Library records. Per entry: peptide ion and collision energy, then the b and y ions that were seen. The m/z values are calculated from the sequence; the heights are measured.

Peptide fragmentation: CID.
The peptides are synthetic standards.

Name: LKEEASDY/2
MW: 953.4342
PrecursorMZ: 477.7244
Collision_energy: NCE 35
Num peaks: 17
182.0812 477 y1
242.1863 268 b2
250.6394 15 b4^2
286.1579 15 b5^2
297.1081 313 y2
329.6740 45 b6^2
371.2289 75 b3
384.1401 224 y3
387.1874 149 b7^2
455.1772 522 y4
500.2715 239 b4
571.3086 358 b5
584.2198 45 y5
658.3406 283 b6
713.2625 358 y6
773.3676 999 b7
841.3574 89 y7

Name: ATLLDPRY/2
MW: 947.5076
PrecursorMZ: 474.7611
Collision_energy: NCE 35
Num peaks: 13
173.0921 90 b2
182.0812 10 y1
286.1761 130 b3
338.1823 10 y2
388.7187 679 y6^2
399.2602 350 b4
435.2350 999 y3
439.2425 70 y7^2
514.2871 340 b5
550.2620 769 y4
663.3461 589 y5
767.4410 30 b7
776.4301 350 y6

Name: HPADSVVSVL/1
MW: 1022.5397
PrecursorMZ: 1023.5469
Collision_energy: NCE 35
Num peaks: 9
417.2708 10 y4
421.1830 60 b4
508.2150 20 b5
607.2834 120 b6
706.3519 320 b7
789.4352 80 y8
793.3839 160 b8
886.4880 210 y9
892.4523 999 b9

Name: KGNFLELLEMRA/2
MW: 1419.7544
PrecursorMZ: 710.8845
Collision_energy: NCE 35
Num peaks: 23
246.1561 40 y2
300.1666 40 b3
377.1966 829 y3
431.2286 30 y7^2
447.2350 70 b4
487.7706 40 y8^2
506.2391 390 y4
560.3191 200 b5
561.3048 40 y9^2
619.3232 470 y5
646.8370 20 y11^2
666.3607 999 b11^2
689.3617 280 b6
732.4073 729 y6
802.4457 190 b7
861.4499 999 y7
915.5298 250 b8
974.5339 779 y8
1044.5724 639 b9
1121.6023 240 y9
1175.6129 70 b10
1235.6453 180 y10
1292.6667 729 y11

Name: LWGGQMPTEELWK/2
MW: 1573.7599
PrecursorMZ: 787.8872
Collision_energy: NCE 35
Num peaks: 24
300.1707 150 b2
333.1921 50 y2
357.1921 40 b3
414.2136 20 b4
446.2762 40 y3
542.2722 110 b5
575.3188 90 y4
581.2841 10 y9^2
638.3055 70 y11^2
673.3126 280 b6
704.3614 30 y5
731.3452 330 y12^2
770.3654 140 b7
805.4091 20 y6
871.4131 10 b8
902.4618 999 y7
1000.4557 40 b9
1033.5023 480 y8
1129.4983 50 b10
1161.5609 70 y9
1218.5823 130 y10
1242.5823 80 b11
1275.6038 839 y11
1428.6616 80 b12

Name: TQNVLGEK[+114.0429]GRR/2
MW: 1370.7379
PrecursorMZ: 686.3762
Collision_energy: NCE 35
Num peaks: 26
230.1135 509 b2
331.2201 30 y2
344.1565 529 b3
380.2146 30 y5^2
388.2415 60 y3
408.7254 170 y6^2
443.2249 599 b4
465.2674 240 y7^2
492.7591 30 b8^2
514.8016 340 y8^2
521.2698 100 b9^2
556.3090 200 b5
571.8231 400 y9^2
599.3204 100 b10^2
613.3304 679 b6
630.3794 999 y4
635.8524 140 y10^2
742.3730 340 b7
759.4220 30 y5
816.4435 250 y6
929.5275 160 y7
984.5109 80 b8
1028.5959 30 y8
1041.5323 20 b9
1142.6389 20 y9
1197.6334 679 b10

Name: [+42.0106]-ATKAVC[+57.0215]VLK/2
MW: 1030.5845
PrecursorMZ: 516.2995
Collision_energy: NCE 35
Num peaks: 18
147.1128 10 y1
215.1026 20 b2
260.1969 110 y2
337.1705 20 b6^2
343.1976 20 b3
359.2653 50 y3
386.7047 10 b7^2
409.2519 200 y7^2
414.2347 80 b4
459.7757 370 y8^2
519.2960 20 y4
618.3643 370 y5
673.3338 70 b6
689.4014 999 y6
772.4022 190 b7
817.4964 110 y7
885.4863 50 b8
918.5441 20 y8

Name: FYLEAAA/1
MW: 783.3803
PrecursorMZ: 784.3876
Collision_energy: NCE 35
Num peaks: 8
311.1390 30 b2
361.1718 20 y4
424.2231 30 b3
474.2558 40 y5
553.2657 110 b4
624.3028 320 b5
637.3192 20 y6
695.3399 999 b6

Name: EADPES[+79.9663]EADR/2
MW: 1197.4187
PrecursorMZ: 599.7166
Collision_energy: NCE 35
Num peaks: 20
175.1190 50 y1
201.0870 30 b2
290.1459 80 y2
316.1139 30 b3
329.1156 10 y5^2
361.1830 90 y3
393.6369 200 y6^2
442.1633 619 y7^2
490.2256 60 y4
499.6768 210 y8^2
535.1953 20 y9^2
542.2093 999 b5
657.2239 110 y5
709.2076 20 b6
786.2665 20 y6
883.3193 140 y7
909.2874 20 b8
998.3463 50 y8
1024.3143 30 b9
1069.3834 10 y9

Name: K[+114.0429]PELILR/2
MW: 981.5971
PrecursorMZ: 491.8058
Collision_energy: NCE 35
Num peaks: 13
175.1190 110 y1
288.2030 200 y2
322.2105 20 y5^2
340.1979 290 b2
370.7369 90 y6^2
401.2871 290 y3
469.2405 220 b3
514.3712 260 y4
582.3246 170 b4
643.4138 609 y5
695.4086 180 b5
740.4665 999 y6
808.4927 140 b6